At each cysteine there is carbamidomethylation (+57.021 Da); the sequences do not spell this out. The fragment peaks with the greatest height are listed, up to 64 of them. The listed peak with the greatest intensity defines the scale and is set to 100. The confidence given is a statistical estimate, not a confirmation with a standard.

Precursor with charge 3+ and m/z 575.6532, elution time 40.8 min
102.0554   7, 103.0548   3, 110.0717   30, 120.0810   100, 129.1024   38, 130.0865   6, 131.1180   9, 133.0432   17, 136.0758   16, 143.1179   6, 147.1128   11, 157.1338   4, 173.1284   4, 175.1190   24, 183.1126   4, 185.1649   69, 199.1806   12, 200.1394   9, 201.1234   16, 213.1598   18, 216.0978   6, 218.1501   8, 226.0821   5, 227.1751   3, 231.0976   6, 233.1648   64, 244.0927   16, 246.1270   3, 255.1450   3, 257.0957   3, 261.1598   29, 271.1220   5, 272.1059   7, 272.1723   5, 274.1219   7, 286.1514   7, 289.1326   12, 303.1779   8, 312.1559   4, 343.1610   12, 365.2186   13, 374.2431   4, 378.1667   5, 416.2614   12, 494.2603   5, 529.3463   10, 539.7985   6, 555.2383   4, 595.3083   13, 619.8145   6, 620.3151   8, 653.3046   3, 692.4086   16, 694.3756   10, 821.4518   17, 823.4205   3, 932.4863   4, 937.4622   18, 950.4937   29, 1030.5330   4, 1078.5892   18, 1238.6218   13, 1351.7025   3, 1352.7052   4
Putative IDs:
  IFILCKEEYLIQR: 99%
Modified residues: only the fixed ones
Theoretical neutral mass: 1723.9331 Da
Precursor mass error: +2.7 ppm
Matched intensity: 54%
Cleavages seen: 11 of 12
Protein: Complement factor H (CFH, F7E3H8)
Residues: 841-853
Neutral mass: 1723.938 Da
Stretches of unproven order: I1-F2
Peak identities:
mz,ion
175.1190,y1
303.1779,y2
416.2614,y3
529.3463,y4
692.4086,y5
821.4518,y6
950.4937,y7
1078.5892,y8
539.7985,y8++
1238.6218,y9
619.8145,y9++
1351.7025,y10
261.1598,b2
374.2431,b3
286.1514,y2-NH3
932.4863,y7-H2O
233.1648,a2
199.1806,internal-IL-CO
227.1751,internal-IL
246.1270,internal-LC-CO
274.1219,internal-LC
289.1326,internal-CK
102.0554,Imm-E
120.0810,Imm-F
133.0432,Imm-C(cam)
136.0758,Imm-Y
620.3151,y9++ isotope
1352.7052,y10 isotope

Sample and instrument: In terms of species, the sample is from Equus caballus. Enzymatic digestion was performed using trypsin. Which instrument? Q Exactive.